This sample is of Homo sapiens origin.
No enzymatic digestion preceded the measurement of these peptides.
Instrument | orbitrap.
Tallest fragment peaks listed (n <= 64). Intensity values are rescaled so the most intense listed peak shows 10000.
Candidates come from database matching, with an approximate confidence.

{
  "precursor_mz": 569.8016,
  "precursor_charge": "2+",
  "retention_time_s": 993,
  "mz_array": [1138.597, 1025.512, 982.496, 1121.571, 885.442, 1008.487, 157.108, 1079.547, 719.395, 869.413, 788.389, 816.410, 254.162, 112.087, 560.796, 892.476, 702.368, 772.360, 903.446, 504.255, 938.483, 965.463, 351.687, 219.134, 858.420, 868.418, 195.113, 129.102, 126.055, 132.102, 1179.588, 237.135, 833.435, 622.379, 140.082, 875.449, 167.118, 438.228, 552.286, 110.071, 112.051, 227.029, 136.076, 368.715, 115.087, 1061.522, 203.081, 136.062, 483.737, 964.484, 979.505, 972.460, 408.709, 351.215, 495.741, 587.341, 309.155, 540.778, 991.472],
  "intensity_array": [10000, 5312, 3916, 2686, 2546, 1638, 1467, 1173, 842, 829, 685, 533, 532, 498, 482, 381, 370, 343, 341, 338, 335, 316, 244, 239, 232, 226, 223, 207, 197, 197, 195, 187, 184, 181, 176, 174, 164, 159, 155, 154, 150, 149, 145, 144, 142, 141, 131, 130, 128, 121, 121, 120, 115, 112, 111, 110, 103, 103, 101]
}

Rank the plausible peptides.
RPPPRDNSSL, probability 99%

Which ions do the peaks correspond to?
y1+	132.102
y2+	219.134
y7+	788.389
y8+	885.442
y9+	982.496
b2+	254.162
b3+	351.215
b6+	719.395
b7+	833.435
b9++	504.255
y8-NH3+	868.418
y9-H2O+	964.484
y9-NH3+	965.463
b2-NH3+	237.135
b5-NH3+	587.341
b6-NH3+	702.368
b6-NH3++	351.687
b7-NH3+	816.410
b7-NH3++	408.709
b8-NH3+	903.446
b9-NH3++	495.741
prec-H2O++	560.796
prec+	1138.597
R-NH3 immonium	112.087

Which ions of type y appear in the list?
y1, y2, y7, y8 and y9.

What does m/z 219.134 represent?
m/z 219.134 represents y2+, namely the last 2 residues (SL), charge 1+.

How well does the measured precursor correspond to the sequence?
The theoretical value, m/z 569.8018, yields a relative error of -0.4 ppm.

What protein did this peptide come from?
Microtubule-associated serine/threonine-protein kinase 4 (MAST4, O15021), residues 2052 to 2061.